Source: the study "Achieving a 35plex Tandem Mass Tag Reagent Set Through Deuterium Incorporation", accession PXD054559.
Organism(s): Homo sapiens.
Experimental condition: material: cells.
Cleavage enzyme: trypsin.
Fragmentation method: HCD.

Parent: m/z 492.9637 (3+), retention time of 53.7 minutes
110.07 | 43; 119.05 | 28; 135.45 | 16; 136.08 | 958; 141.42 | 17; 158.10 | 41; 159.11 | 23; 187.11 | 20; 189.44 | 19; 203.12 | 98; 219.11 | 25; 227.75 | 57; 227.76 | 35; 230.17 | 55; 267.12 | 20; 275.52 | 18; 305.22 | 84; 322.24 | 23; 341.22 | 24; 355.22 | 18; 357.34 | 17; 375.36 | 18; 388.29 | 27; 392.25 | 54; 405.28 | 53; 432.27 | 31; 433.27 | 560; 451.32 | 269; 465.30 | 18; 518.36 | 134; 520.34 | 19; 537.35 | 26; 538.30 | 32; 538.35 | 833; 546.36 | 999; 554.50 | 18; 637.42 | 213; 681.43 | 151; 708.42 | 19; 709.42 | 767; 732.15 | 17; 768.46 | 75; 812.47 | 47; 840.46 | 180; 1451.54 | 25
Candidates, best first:
1. (tmtpro)-QLYMVSK(tmtpro) (prob. 99%)
Modified residues: a TMTpro tag on the N-terminus and a TMTpro tag on K7
Chemical formula: C55[13C]14H115N11[15N]4O17S
Monoisotopic mass: 1475.8667 Da
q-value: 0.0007
Protein match: RNA cytosine C(5)-methyltransferase NSUN2 (NSUN2, Q08J23)
Protein's organism: Homo sapiens
Precursor neutral mass: 1475.869 Da
Identified fragments: [(546.36, "b2"), (136.08, "imm Y"), (538.35, "y2"), (709.42, "b3"), (433.27, "b1"), (451.32, "y1"), (637.42, "y3"), (840.46, "b4"), (681.43, "a3"), (518.36, "a2"), (305.22, "cleaved tag"), (768.46, "y4"), (405.28, "a1"), (812.47, "a4"), (159.11, "int. VS-CO"), (187.11, "int. VS"), (520.34, "y2-H2O")]